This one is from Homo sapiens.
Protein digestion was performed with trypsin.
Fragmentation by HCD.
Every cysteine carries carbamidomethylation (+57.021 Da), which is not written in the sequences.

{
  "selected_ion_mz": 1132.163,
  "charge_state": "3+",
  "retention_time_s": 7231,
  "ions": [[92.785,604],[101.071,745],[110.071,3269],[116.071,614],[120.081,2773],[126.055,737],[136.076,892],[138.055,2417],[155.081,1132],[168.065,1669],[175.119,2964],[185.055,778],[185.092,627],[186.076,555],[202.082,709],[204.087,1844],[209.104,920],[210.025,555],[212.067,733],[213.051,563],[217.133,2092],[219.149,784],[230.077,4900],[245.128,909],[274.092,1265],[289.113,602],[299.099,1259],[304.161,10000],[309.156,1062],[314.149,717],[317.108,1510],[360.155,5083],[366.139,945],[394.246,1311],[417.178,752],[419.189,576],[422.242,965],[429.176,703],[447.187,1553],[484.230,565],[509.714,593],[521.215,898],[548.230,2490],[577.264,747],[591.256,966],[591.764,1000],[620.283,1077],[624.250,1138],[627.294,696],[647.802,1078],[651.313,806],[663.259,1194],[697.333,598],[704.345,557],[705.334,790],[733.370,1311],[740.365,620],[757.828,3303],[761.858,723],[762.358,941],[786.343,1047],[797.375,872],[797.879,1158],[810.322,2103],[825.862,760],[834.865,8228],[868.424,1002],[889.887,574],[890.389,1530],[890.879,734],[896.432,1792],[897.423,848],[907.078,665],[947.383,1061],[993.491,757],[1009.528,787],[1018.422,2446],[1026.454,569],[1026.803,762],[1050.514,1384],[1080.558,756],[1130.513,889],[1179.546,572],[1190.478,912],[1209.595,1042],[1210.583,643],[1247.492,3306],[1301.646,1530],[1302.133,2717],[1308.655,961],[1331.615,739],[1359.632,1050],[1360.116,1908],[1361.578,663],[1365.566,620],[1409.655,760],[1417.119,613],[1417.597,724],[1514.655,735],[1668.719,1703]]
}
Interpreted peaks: 175.12: y1, 304.16: y2, 419.19: y3, 548.23: y4, 663.26: y5, 810.32: y6, 947.38: y7, 1018.42: y8, 509.71: y8^2+, 1190.48: y10, 1247.49: y11, 624.25: y11^2+, 1417.60: y13, 1514.66: y14, 757.83: y14^2+, 786.34: y15^2+, 1668.72: y16, 834.87: y16^2+, 1417.12: y28^2+, 230.08: b2, 317.11: b3, 825.86: y16-H2O^2+, 889.89: y17-H2O^2+, 890.39: y17-NH3^2+, 212.07: b2-H2O, 213.05: b2-NH3, 299.10: b3-H2O, 1361.58: b14-H2O, 202.08: a2, 289.11: a3, 155.08: internal-GP, 185.09: internal-SP, 209.10: internal-AH, 217.13: internal-PF-CO, 245.13: internal-PF, 309.16: internal-PGPG, 360.16: internal-PFD, 417.18: internal-PFDG, 422.24: internal-PGPGI, 447.19: internal-SPFD, 484.23: internal-HAFQ, 101.07: immonium Q, 110.07: immonium H, 120.08: immonium F
Peptide candidates: {"DNSPFDGPGGNLAHAFQPGPGIGGDAHFDEDER with an M+1 precursor": "60%", "DNSPFDGPGGNLAHAFQ[+0.9840]PGPGIGGDAHFDEDER": "15%", "DNSPFDGPGGN[+0.9840]LAHAFQPGPGIGGDAHFDEDER": "15%"}
Protein: Interstitial collagenase (MMP1, P03956); Protein positions: 170-202